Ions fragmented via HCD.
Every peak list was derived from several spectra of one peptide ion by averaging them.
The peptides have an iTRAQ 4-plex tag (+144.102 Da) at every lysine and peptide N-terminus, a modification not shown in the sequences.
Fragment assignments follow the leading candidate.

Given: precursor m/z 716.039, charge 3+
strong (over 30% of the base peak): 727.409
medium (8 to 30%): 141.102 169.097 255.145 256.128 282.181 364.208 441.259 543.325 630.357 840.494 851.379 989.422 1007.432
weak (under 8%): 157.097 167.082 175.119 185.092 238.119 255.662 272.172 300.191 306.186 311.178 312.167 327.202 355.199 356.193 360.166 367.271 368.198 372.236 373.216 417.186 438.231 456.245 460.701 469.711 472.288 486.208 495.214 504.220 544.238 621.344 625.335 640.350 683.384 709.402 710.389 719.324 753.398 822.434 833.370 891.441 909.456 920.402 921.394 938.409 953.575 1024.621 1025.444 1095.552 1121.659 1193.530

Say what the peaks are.
175.12 → y_1
272.17 → y_2
373.22 → y_3
472.29 → y_4
543.33 → y_5
630.36 → y_6
727.41 → y_7
364.21 → y_7++
840.49 → y_8
953.58 → y_9
1024.62 → y_10
1121.66 → y_11
372.24 → b_2
851.38 → b_6
938.41 → b_7
1025.44 → b_8
1193.53 → b_10
255.15 → y_2-NH3
356.19 → y_3-NH3
709.40 → y_7-H2O
441.26 → b_3-H3PO4
719.32 → b_5-H2O
753.40 → b_6-H3PO4
833.37 → b_6-H2O
920.40 → b_7-H2O
1007.43 → b_8-H2O
1095.55 → b_10-H3PO4
683.38 → prec-H3PO4+++
141.10 → internal PA-CO
157.10 → internal SP-CO
167.08 → internal SP-H2O
169.10 → internal PA
185.09 → internal SP
238.12 → internal SPA-H2O
256.13 → internal SPA
282.18 → internal PAL
355.20 → internal PSAV
456.25 → internal PSAVT
921.39 → b_7-H2O 13C

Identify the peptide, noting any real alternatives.
#1 LNS[+79.9663]PTNSSPALLPSAVTPR (confidence 0.99)

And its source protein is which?
Regulator of cell cycle RGCC (Rgcc, Q9DBX1), residues 95 to 113.